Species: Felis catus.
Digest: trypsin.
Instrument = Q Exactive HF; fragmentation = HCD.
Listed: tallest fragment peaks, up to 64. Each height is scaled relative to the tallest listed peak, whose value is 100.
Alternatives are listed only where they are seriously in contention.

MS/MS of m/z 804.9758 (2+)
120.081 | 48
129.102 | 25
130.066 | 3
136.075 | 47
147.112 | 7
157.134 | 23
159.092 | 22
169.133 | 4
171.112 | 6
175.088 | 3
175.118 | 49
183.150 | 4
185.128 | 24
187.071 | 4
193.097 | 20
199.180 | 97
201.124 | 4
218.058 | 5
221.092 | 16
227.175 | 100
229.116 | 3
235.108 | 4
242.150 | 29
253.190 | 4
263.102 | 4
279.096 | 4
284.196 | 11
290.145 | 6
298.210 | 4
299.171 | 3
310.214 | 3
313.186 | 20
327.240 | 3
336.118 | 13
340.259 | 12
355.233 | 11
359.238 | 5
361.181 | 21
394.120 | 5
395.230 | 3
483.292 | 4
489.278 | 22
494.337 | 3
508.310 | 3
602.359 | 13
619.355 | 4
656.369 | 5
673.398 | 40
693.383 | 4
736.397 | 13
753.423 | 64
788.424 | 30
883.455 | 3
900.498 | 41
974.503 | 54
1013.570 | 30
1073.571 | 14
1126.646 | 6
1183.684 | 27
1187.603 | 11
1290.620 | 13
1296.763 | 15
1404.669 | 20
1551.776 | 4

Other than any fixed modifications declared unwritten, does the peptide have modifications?
No, none.

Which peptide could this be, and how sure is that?
ALQLGLLFPPAEALR
Match confidence: high, 99%

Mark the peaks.
y1 = 175.118; y3 = 359.238; y6 = 656.369; y7 = 753.423; y8 = 900.498; y9 = 1013.570; y10 = 1126.646; y11 = 1183.684; y12 = 1296.763; b2 = 185.128; b3 = 313.186; b5 = 483.292; y7-NH3 = 736.397; y8-NH3 = 883.455; a2 = 157.134; int(LGL) = 284.196; int(QLG) = 299.171; int(LQL) = 355.233; imm. F = 120.081

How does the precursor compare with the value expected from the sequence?
Theoretical m/z = 804.9772, thus error = -1.8 ppm.

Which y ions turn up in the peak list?
y1, y3, y6, y7, y8, y9, y10, y11 and y12.

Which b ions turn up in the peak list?
b2, b3 and b5.

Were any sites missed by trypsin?
Count: 0.